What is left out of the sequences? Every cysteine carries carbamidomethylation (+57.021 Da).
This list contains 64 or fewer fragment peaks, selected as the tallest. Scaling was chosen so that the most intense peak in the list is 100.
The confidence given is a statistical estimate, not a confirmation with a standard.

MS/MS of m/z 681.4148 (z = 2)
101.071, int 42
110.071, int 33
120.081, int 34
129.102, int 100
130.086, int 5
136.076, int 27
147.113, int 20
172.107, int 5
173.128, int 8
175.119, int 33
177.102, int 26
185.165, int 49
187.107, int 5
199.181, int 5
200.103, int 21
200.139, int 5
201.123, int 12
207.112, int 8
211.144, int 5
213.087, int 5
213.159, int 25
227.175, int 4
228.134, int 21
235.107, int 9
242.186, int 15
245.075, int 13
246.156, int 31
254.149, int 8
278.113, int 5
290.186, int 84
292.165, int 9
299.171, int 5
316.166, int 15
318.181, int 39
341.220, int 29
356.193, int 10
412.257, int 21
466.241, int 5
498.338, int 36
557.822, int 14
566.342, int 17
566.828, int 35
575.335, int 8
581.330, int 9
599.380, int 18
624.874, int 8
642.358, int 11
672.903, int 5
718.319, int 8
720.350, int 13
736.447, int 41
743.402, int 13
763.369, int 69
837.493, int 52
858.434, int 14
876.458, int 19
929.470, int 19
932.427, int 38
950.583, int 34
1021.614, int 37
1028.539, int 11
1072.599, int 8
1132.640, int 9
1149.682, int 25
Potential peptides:
* IVQALTHTPLLR | moderate
* IVQALTHTPILR | very low
Annotated peaks (best match):
* 101.07 = immonium Q
* 110.07 = immonium H
* 175.12 = y1
* 185.17 = a2
* 213.16 = b2
* 299.17 = internal VQA
* 341.22 = b3
* 412.26 = b4
* 498.34 = y4
* 566.34 = y10-H2O(2+)
* 566.83 = y10-NH3(2+)
* 575.34 = y10(2+)
* 599.38 = y5
* 624.87 = y11(2+)
* 672.90 = precursor-NH3(2+)
* 736.45 = y6
* 837.49 = y7
* 950.58 = y8
* 1021.61 = y9
* 1132.64 = y10-NH3
* 1149.68 = y10

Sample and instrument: The analysed material came from Homo sapiens. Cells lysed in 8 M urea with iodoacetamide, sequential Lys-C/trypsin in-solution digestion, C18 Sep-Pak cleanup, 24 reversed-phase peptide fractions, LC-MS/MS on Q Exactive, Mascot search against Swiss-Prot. Recorded for this sample: run type: fraction series; strain: HCCLM3; material: cells; health: hepatocellular carcinoma; method: Q Exactive, data-dependent LC-MS/MS. Fragmented using HCD.